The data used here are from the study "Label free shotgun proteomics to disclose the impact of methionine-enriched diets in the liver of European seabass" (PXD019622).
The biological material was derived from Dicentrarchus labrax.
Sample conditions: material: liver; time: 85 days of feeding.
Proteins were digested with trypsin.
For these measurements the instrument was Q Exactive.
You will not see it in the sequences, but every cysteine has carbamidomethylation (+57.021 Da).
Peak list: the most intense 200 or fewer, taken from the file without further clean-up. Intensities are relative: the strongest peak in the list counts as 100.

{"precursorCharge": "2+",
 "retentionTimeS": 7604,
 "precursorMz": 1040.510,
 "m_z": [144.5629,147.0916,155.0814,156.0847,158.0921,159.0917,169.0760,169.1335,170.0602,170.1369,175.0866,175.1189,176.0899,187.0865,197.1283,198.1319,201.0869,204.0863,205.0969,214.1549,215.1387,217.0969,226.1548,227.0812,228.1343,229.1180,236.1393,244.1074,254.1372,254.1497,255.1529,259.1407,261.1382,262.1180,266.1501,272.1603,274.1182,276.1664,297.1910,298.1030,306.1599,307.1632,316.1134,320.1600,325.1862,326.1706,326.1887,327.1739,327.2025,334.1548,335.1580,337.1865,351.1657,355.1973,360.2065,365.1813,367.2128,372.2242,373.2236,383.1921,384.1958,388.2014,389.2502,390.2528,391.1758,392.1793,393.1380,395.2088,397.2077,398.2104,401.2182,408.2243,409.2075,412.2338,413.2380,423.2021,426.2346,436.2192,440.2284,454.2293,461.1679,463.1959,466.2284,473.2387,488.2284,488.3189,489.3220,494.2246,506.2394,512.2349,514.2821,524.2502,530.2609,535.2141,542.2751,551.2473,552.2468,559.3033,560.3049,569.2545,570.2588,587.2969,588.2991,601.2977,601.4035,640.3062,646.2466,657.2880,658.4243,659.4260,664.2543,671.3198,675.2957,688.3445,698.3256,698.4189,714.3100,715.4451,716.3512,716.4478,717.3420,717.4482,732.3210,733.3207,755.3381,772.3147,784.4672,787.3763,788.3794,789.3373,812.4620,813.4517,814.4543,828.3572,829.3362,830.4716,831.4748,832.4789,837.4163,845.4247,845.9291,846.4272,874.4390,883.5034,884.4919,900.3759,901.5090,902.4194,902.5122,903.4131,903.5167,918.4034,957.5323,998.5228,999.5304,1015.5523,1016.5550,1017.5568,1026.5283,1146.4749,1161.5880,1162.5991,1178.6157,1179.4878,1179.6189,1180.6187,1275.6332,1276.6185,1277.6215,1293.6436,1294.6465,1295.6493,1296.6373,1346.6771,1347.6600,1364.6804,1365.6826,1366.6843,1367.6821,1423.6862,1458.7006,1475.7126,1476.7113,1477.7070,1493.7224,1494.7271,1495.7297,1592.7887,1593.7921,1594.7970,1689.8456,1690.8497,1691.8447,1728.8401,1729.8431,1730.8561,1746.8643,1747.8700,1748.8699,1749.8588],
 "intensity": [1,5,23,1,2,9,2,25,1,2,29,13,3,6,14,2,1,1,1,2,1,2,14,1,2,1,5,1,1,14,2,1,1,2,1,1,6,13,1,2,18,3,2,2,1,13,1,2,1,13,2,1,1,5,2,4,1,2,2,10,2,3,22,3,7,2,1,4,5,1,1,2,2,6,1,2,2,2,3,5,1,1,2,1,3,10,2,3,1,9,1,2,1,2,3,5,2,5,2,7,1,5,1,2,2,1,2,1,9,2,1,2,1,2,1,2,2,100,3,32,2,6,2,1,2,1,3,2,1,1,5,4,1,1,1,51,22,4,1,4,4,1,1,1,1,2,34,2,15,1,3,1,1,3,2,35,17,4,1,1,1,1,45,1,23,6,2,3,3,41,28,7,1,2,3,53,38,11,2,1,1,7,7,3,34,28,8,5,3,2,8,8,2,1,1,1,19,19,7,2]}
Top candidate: FWGPVEADYNAN[+0.9840]GGLVLTR - 99%
Elemental formula: C95H138N24O29
Calculated monoisotopic mass: 2079.0062 Da
Matched intensity: 83%
Cleavages seen: 17 of 18
Protein's organism: Dicentrarchus labrax
Observed mass: 2079.005 Da
Fragment annotation:
int(GP)	155.0814
int(GP) M+1	156.0847
y1-NH3+	158.0921
imm W	159.0917
int(PV-CO)	169.1335
int(PV-CO) M+1	170.1369
y1+	175.1189
int(PV)	197.1283
int(PV) M+1	198.1319
int(EA)	201.0869
int(LT)	215.1387
int(GGL)	228.1343
int(VE)	229.1180
int(WG)	244.1074
int(GPV)	254.1497
int(GPV) M+1	255.1529
y2-NH3+	259.1407
y2+	276.1664
int(EAD-H2O)	298.1030
a2+	306.1599
a2+ M+1	307.1632
int(EAD)	316.1134
int(PVE)	326.1706
int(PVE) M+1	327.1739
int(GGLV)	327.2025
b2+	334.1548
b2+ M+1	335.1580
y3-NH3+	372.2242
int(GPVE)	383.1921
int(GPVE) M+1	384.1958
y3+	389.2502
y3+ M+1	390.2528
b3+	391.1758
b3+ M+1	392.1793
int(DYN)	393.1380
int(PVEA)	397.2077
int(PVEA) M+1	398.2104
int(WGPV)	440.2284
b4+	488.2284
y4+	488.3189
y4+ M+1	489.3220
int(PVEAD)	512.2349
a5+	559.3033
a5+ M+1	560.3049
b5+	587.2969
b5+ M+1	588.2991
y5+	601.4035
y6+	658.4243
y6+ M+1	659.4260
int(PVEADY)	675.2957
b6-H2O+	698.3256
y7-NH3+	698.4189
y7+	715.4451
y7+ M+1	716.4478
y7+ M+2	717.4482
b7+	787.3763
b7+ M+1	788.3794
y8-H2O+	812.4620
y8-NH3+	813.4517
y8-NH3+ M+1	814.4543
y8+	830.4716
y8+ M+1	831.4748
y8+ M+2	832.4789
y16++	845.4247
y16++ M+1	845.9291
y16++ M+2	846.4272
y9-H2O+	883.5034
y9+	901.5090
y9+ M+1	902.5122
y9+ M+2	903.5167
y10-NH3+	998.5228
y10-NH3+ M+1	999.5304
y10+	1015.5523
y10+ M+1	1016.5550
y10+ M+2	1017.5568
y11-NH3+	1161.5880
y11-NH3+ M+1	1162.5991
y11+	1178.6157
y11+ M+1	1179.6189
y11+ M+2	1180.6187
y12-H2O+	1275.6332
y12-NH3+	1276.6185
y12-NH3+ M+1	1277.6215
y12+	1293.6436
y12+ M+1	1294.6465
y12+ M+2	1295.6493
y13-H2O+	1346.6771
y13-NH3+	1347.6600
y13+	1364.6804
y13+ M+1	1365.6826
y13+ M+2	1366.6843
y13+ M+3	1367.6821
y14-H2O+	1475.7126
y14-H2O+ M+1	1476.7113
y14-H2O+ M+2	1477.7070
y14+	1493.7224
y14+ M+1	1494.7271
y14+ M+2	1495.7297
y15+	1592.7887
y15+ M+1	1593.7921
y15+ M+2	1594.7970
y16+	1689.8456
y16+ M+1	1690.8497
y16+ M+2	1691.8447
y17-H2O+	1728.8401
y17-H2O+ M+1	1729.8431
y17-H2O+ M+2	1730.8561
y17+	1746.8643
y17+ M+1	1747.8700
y17+ M+2	1748.8699
y17+ M+3	1749.8588